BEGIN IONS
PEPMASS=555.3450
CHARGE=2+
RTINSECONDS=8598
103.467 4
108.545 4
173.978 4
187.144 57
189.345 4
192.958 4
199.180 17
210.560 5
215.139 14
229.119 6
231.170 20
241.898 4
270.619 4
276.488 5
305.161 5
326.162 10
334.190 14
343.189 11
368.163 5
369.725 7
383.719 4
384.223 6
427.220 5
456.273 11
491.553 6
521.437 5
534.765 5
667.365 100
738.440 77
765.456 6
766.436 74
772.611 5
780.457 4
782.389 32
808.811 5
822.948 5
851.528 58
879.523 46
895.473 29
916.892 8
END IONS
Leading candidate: WRLPNVLIV
P(correct): 0.99
Modified residues: none; Calculated monoisotopic mass: 1108.6757 Da; Mass error: -0.2 ppm; Explained intensity: 61%; Bonds covered: 5 of 8; Protein match: Ubiquitin carboxyl-terminal hydrolase 19 (USP19, O94966); Taxon: Homo sapiens; Observed mass: 1108.675 Da
Peak labels:
ion	m/z
y2	231.170
b2-NH3	326.162
b5(2+)	334.190
b2	343.189
b6(2+)	383.719
b3	456.273
b5	667.365
a6	738.440
b6	766.436
a7	851.528
b7	879.523

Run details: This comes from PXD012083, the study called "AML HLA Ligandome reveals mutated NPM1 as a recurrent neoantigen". The sample originates from Homo sapiens. The study profiles HLA class I and class II (HLA-DR) ligandomes of primary acute myeloid leukemia tumor samples and two AML cell lines to look for endogenous neoantigens from recurrent shared mutations such as NPM1. Thirteen patient PBMC samples were each measured three times with complementary acquisition methods on an Orbitrap Elite, and the cell lines were measured on a Fusion Lumos. Prep note: protease digestion skipped. Fragmentation by HCD.